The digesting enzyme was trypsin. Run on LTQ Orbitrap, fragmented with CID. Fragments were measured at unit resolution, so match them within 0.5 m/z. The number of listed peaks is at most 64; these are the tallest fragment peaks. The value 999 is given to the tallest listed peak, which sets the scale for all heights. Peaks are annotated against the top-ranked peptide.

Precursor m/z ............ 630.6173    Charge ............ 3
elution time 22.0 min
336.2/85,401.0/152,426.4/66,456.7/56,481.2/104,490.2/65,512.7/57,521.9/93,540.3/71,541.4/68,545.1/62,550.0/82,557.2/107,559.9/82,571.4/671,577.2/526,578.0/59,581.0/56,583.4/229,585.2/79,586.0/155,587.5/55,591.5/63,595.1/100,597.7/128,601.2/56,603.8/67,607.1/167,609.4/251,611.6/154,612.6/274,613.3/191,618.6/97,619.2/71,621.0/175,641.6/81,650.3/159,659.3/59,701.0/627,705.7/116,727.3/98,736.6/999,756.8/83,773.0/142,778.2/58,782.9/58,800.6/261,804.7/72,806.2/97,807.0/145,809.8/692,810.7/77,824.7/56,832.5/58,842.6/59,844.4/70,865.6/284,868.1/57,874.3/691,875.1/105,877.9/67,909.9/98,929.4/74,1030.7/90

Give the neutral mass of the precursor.
1888.830 Da, i.e. (m/z − 1.00728) × 3.

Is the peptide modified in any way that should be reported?
Yes, modified as follows: oxidation on M4.

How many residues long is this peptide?
Length: 17 residues.

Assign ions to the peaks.
557.2 y5
336.2 y6++
929.4 y8
521.9 y9++
586.0 y10++
650.3 y11++
701.0 y12++
736.6 y13++
809.8 y14++
874.3 y15++
909.9 y16++
607.1 y16+++
490.2 b5
481.2 b9++
807.0 b15++
401.0 y7++ or b4-H2O

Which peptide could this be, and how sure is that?
1) AAEM[Oxidation]ATEQLEENAAHMK, probability 0.99